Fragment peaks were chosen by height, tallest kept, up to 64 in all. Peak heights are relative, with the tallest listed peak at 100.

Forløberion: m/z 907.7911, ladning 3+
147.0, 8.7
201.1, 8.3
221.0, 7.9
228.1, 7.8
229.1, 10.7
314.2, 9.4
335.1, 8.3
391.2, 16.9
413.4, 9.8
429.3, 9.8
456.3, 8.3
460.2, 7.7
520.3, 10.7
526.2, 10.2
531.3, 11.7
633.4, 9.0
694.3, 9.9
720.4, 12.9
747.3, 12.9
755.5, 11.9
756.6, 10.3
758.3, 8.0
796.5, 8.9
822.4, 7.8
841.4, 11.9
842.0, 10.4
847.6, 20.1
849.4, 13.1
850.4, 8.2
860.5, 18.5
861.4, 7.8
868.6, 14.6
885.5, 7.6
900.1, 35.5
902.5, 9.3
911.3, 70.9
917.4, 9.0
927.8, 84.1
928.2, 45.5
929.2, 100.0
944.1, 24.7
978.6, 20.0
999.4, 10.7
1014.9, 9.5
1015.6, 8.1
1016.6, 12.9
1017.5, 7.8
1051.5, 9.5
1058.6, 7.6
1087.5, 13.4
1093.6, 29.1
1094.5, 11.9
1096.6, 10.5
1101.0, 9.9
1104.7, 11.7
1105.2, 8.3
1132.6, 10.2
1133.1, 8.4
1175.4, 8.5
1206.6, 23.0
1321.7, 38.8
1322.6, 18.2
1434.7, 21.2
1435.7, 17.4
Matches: {"GYNPTDVLGVASILDLDEESLEMIK": 0.99}
Theoretical neutral mass: 2720.3466 Da
Share of listed intensity explained: 42%
Bonds covered: 17 of 24
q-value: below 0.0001
Source protein: Isoleucine--tRNA ligase (Nmar_1120, A9A4N8)
Species: Nitrosopumilus maritimus
Ions assigned: 221.0 = b_2, 335.1 = b_3, 391.2 = y_3, 520.3 = y_4, 633.4 = y_5, 720.4 = y_6, 747.3 = b_7, 758.3 = b_15^2+, 849.4 = y_7, 850.4 = y_7 isotope, 860.5 = b_8, 861.4 = b_8 isotope, 917.4 = b_9, 927.8 = b_18-H2O^2+, 978.6 = y_8, 1016.6 = b_10, 1017.5 = b_10 isotope, 1087.5 = b_11, 1093.6 = y_9, 1094.5 = y_9 isotope, 1206.6 = y_10, 1321.7 = y_11, 1322.6 = y_11 isotope, 1434.7 = y_12, 1435.7 = y_12 isotope

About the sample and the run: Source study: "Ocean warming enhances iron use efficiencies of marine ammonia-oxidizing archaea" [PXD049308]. Organism of origin: Nitrosopumilus maritimus SCM1. Experimental condition: strain: SCM1; material: whole cells; medium: trace metal clean medium with 1 mM ammonia. Protease used: trypsin. Acquisition instrument: Orbitrap Fusion. Fragment m/z values are accurate only to about 0.5.